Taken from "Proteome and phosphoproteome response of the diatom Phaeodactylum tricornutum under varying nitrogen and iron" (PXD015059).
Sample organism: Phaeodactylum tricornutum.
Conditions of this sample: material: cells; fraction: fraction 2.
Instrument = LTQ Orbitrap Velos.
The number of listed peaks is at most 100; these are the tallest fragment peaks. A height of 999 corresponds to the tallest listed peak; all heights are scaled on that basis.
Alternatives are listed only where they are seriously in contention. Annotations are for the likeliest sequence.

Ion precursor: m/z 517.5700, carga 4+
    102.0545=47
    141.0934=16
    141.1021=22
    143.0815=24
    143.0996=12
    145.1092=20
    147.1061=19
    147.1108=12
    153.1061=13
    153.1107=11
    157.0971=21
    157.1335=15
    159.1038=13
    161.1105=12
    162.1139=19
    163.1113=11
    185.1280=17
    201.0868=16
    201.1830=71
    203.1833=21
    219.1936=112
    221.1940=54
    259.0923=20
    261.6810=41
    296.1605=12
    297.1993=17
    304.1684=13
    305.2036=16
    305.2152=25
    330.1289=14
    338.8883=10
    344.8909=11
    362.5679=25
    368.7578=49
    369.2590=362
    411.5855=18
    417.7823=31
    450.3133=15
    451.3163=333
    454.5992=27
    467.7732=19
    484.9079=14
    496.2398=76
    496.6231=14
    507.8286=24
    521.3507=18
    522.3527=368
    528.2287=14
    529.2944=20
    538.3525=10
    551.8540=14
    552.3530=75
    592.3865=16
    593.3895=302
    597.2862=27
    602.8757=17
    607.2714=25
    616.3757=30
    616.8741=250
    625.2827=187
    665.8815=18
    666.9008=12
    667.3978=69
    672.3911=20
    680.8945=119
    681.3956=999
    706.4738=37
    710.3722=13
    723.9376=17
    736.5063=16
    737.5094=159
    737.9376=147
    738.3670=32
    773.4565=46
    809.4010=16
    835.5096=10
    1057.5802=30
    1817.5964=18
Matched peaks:
mz,ion
102.05,E immonium
143.08,int. AA
157.13,int. IA-CO
185.13,int. IA
201.09,int. AE
259.09,int. EE
261.68,y(2)^2
296.16,int. PPT
297.20,y(3)^2
305.22,whole tag
330.13,int. AEE
369.26,b(1)^2
417.78,b(2)^2
451.32,y(1)
496.24,int. PPTAE
507.83,b(4)-H2O^2
522.35,y(2)
528.23,int. PTAEE
552.35,b(5)^2
593.39,y(3)
616.87,b(6)^2
625.28,int. PPTAEE
665.88,y(10)^2
672.39,b(7)-H2O^2
681.40,b(7)^2
706.47,y(4)
737.51,b(1)
737.94,b(8)^2
773.46,b(9)^2
835.51,y(5)
Matches:
#1 (itraq8)-K(itraq8)PPTAEEIAAK(itraq8): 99%
PTMs: an iTRAQ 8-plex tag on the N-terminus, an iTRAQ 8-plex tag on K1 and an iTRAQ 8-plex tag on K11 | Precursor mass error: +0.3 ppm | Cleavages seen: 8 of 10 | Precursor neutral mass: 2066.251 Da